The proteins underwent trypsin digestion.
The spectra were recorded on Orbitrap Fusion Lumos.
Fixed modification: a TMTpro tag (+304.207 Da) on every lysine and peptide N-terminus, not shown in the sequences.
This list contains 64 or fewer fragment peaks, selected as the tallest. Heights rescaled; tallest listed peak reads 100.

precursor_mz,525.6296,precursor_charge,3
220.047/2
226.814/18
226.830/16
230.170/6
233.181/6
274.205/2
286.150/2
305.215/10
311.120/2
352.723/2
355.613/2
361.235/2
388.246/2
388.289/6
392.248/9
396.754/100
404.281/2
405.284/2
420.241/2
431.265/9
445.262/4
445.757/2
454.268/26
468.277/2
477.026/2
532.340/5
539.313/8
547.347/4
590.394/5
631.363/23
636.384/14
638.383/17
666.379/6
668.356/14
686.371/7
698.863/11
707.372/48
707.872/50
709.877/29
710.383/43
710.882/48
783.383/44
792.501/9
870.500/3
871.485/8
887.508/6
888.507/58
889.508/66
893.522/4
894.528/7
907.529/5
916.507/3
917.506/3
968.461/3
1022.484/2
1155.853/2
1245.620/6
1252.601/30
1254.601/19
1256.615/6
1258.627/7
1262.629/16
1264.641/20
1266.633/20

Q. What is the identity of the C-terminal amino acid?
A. The residue is arginine (R).

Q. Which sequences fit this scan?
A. SFEN(deam)ANKR
Confidence: firm

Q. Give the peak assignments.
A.
305.22,cleaved tag
352.72,y_3-NH3²⁺
361.24,y_3²⁺
392.25,b_1
396.75,y_4²⁺
445.76,y_5-NH3²⁺
454.27,y_5²⁺
539.31,b_2
590.39,y_2-NH3
668.36,b_3
783.38,b_4
792.50,y_4
907.53,y_5
968.46,b_6

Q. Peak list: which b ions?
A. b1, b2, b3, b4 and b6.

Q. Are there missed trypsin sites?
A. n = 1; after K7.